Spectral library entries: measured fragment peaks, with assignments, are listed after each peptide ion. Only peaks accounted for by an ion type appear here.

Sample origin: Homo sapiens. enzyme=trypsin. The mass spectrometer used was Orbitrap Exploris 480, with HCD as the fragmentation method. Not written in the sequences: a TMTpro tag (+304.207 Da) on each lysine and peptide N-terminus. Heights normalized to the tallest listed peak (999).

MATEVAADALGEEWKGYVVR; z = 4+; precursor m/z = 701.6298
(115.087,41) "internal AA-CO"
(143.082,63) "internal AA"
(143.118,23) "internal VA-CO"
(159.076,30) "internal AD-CO"
(159.092,28) "imm. W"
(171.113,46) "internal VA"
(175.119,120) "y(1)"
(187.071,72) "internal AD"
(213.087,24) "internal TE-H2O"
(231.098,20) "internal TE"
(258.108,138) "internal AAD"
(274.187,25) "y(2)"
(305.215,50) "whole tag"
(329.145,25) "internal AADA"
(357.177,38) "internal VAAD"
(373.256,32) "y(3)"
(436.255,126) "b(1)"
(507.292,160) "b(2)"
(513.325,22) "y(6)²⁺"
(590.329,162) "b(3)-H2O"
(593.341,70) "y(5)"
(606.365,36) "y(7)²⁺"
(608.340,163) "b(3)"
(670.886,36) "y(8)²⁺"
(709.387,61) "a(4)"
(719.371,62) "b(4)-H2O"
(735.408,25) "y(9)²⁺"
(737.382,999) "b(4)"
(763.918,186) "y(10)²⁺"
(808.455,21) "a(5)"
(820.460,69) "y(11)²⁺"
(836.450,209) "b(5)"
(855.979,48) "y(12)²⁺"
(907.488,58) "b(6)"
(913.492,55) "y(13)²⁺"
(949.010,36) "y(14)²⁺"
(1093.552,27) "b(8)"
(1526.826,25) "y(10)"
Reliability: secure

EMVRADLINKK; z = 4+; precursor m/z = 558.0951
(112.087,143) "imm. R-NH3"
(305.215,714) "whole tag"
(410.737,134) "b(4)²⁺"
(434.257,531) "b(1)"
(451.320,999) "y(1)"
(499.337,218) "y(3)²⁺"
(503.769,646) "b(6)²⁺"
(555.879,133) "y(4)²⁺"
(565.297,460) "b(2)"
(664.365,170) "b(3)"
(803.439,133) "b(4)-NH3"
(989.504,298) "b(6)-NH3"
(1006.530,351) "b(6)"
(1346.738,133) "b(9)"
Reliability: secure